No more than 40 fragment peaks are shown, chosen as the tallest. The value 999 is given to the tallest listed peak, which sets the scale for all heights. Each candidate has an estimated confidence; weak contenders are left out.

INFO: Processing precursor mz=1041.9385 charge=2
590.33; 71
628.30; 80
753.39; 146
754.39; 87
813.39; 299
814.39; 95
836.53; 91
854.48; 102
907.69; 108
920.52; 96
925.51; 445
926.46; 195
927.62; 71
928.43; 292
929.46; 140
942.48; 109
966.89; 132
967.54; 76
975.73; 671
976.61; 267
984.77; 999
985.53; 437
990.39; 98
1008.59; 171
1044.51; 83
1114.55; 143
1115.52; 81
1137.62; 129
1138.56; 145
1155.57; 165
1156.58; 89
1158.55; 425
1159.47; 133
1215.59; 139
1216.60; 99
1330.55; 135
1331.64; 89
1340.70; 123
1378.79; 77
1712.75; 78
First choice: VLDDFYTATEGQY[Phospho]QQQP
Probability correct: 90%
Mods: phosphorylation on Y13 | Theoretical neutral mass: 2081.8619 Da | Precursor error: +0.2 ppm | Backbone bonds with an ion: 6 of 16 | Species: Homo sapiens | Residues whose order the peaks leave open: V1-F5, T9-E10, G11-Q12, Y13-P17
Ion assignments:
925.51: b_8
1158.55: y_9
928.43: y_7
926.46: b_8+i
1008.59: b_9-18
1155.57: b_10
753.39: b_6
929.46: y_7+i
1330.55: y_11
1159.47: y_9+i
1137.62: b_10-18
1340.70: b_12
854.48: b_7
836.53: b_7-18
1156.58: b_10+i
1331.64: y_11+i
754.39: b_6+i
590.33: b_5

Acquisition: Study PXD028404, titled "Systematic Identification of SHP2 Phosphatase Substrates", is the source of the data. Biological source: Homo sapiens. The study identifies direct substrates of the tyrosine phosphatase SHP2 (PTPN11) by combining three phosphoproteomic experiments in SHP2-knockout HEK293 cells re-expressing wild-type or substrate-trapping (C459S/D425A) SHP2 after EGF stimulation. The experiments are pull-down of the trapping mutant complex, global phosphotyrosine profiling, and an in vitro dephosphorylation assay of vanadate-released trapped substrates. DOK1 pull-downs were used for validation. Experimental condition: strain: HEK293 SHP2 knockout; material: cells; genotype: SHP2 C459S/D425A substrate-trapping mutant; treatment: EGF; extract: global, PT66 phosphotyrosine antibody and PolyMAC enrichment. Protease: trypsin. Which instrument and fragmentation? LTQ Orbitrap Velos and CID. Low-resolution MS/MS; allow 0.5 m/z on fragment masses.